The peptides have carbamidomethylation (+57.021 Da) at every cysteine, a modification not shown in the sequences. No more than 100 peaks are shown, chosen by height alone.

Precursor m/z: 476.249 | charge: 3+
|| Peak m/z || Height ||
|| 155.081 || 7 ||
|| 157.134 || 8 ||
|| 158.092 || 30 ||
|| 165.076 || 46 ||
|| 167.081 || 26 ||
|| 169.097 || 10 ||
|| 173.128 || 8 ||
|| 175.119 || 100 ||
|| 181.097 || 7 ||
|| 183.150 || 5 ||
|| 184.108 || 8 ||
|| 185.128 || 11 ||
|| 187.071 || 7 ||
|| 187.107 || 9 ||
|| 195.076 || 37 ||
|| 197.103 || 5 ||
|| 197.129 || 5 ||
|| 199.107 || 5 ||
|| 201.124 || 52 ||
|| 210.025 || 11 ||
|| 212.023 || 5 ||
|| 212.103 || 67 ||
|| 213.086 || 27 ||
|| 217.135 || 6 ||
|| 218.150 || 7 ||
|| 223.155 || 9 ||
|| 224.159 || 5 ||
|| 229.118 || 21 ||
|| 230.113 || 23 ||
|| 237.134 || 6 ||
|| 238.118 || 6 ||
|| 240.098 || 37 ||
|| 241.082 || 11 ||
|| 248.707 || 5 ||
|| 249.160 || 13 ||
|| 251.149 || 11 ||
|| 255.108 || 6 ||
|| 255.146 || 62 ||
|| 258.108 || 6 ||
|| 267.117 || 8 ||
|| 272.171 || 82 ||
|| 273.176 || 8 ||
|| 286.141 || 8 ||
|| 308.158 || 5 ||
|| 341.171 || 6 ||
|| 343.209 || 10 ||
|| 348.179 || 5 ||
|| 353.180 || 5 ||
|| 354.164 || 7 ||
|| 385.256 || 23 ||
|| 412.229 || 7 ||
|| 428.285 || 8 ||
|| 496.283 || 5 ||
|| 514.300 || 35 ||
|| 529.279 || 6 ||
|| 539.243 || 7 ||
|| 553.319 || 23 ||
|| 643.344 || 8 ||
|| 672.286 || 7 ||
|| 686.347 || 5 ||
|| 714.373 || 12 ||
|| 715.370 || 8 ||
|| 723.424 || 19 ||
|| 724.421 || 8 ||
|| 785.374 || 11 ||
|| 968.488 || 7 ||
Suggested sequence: QELADRAEELPR [almost certain]
Modifications: none; Explained intensity: 47%; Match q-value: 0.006; Protein match: Spectrin beta chain (Sptbn4, Q8VIE5); Position in protein: 2230-2241; Neutral mass: 1425.725 Da
Explained peaks:
157.13	internal-LA-CO
158.09	y1-NH3
175.12	y1
185.13	internal-LA
187.07	internal-AD
230.11	a2
240.10	b2-H2O
241.08	b2-NH3
255.15	y2-NH3
258.11	b2
272.17	y2
273.18	y2 M+1
348.18	b6-H2O++
353.18	b3-H2O
354.16	b3-NH3
385.26	y3
496.28	y4-H2O
514.30	y4
539.24	b5-H2O
643.34	y5
714.37	y6
715.37	y6 M+1
968.49	y8-NH3

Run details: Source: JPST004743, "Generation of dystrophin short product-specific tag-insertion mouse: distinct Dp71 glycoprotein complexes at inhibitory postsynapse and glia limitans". The sample derives from Mus musculus. enzyme=trypsin. How were the spectra acquired? On Q Exactive, using HCD.